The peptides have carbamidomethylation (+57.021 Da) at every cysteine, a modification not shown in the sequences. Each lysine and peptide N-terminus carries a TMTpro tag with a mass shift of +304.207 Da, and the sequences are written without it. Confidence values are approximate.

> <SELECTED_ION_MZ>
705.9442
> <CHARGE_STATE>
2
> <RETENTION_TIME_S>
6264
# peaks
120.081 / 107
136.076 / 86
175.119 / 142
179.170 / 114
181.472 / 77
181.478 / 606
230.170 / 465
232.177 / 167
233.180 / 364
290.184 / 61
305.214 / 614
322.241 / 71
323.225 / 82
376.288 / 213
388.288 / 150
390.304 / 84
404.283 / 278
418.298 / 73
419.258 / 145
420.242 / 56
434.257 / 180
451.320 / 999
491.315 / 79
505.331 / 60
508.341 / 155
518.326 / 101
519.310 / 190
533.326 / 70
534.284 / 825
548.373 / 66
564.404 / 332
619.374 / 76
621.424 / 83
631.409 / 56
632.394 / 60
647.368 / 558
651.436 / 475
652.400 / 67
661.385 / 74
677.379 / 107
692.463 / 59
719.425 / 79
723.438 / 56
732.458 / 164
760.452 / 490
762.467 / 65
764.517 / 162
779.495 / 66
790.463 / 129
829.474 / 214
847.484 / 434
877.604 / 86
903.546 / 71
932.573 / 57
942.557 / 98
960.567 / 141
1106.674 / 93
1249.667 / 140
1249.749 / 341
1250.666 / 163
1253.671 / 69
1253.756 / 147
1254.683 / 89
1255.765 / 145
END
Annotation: y1 +K (451.320), y2 +I (564.404), y3 +S (651.436), y4 +I (764.517), y5 +L (877.604), b1 +N (419.258), b2 +D (534.284), b3 +L (647.368), b4 +I (760.452), b5 +S (847.484), b6 +I (960.567), b5-H2O (829.474), b6-H2O (942.557), a3 (619.374), a4 (732.458), a6 (932.573), whole tag (305.214)
Best hit: NDLISIK (highly likely, 85%)
PTMs: only the fixed ones | Elemental formula: C51[13C]14H113N11[15N]4O18 | Precursor error: -0.0 ppm | Cleavages seen: 6 of 6

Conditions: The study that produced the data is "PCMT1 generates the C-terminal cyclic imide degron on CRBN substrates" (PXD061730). Organisms in this study: Homo sapiens and Mus musculus. Recorded for this sample: run type: fraction series; material: hippocampus; tmt channels: wild type and Crbn knockout mice (4 each); fraction: 14. The peptides result from digestion with trypsin. How were the spectra acquired? On Orbitrap Eclipse, using HCD.